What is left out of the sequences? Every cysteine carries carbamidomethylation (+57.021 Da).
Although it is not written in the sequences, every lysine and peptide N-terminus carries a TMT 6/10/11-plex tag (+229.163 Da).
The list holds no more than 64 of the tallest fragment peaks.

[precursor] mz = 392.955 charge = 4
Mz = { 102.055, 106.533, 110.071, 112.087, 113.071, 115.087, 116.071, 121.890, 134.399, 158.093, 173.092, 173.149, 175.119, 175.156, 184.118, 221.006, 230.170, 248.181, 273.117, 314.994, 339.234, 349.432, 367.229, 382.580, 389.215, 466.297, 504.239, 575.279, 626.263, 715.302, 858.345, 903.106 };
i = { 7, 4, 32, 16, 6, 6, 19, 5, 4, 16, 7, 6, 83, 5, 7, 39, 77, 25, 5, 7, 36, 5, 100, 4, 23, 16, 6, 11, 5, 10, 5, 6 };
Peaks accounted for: 175.119: y1 +R; 389.215: y3 +VD; 504.239: y4 +D; 575.279: y5 +A; 367.229: b1 +H; 184.118: b1^2; 466.297: b2 +V; 158.093: y1-NH3; 273.117: y2-NH3; 339.234: a1; 102.055: imm(E); 110.071: imm(H); 112.087: imm(R-NH3); 230.170: cleaved tag
Top hit: HVAEGDRADVDR
Match confidence: 0.99
Modifications: only the fixed ones
Chemical formula: C61[13C]4H106N21[15N]O23
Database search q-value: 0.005
Protein: Aldehyde dehydrogenase X, mitochondrial (ALDH1B1, P30837)
Taxon: Homo sapiens
Residues the ladder does not order: A3-R7, V10-D11

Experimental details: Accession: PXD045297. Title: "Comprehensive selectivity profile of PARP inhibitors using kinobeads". The analysed material came from Homo sapiens. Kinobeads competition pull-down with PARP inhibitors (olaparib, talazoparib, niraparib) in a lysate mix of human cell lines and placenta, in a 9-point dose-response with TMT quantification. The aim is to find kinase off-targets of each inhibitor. Sample conditions: material: lysate mix of HEK293, K-562, HepG2 cells and placenta; method: kinobeads pull-down, TMT labelled. enzyme=trypsin.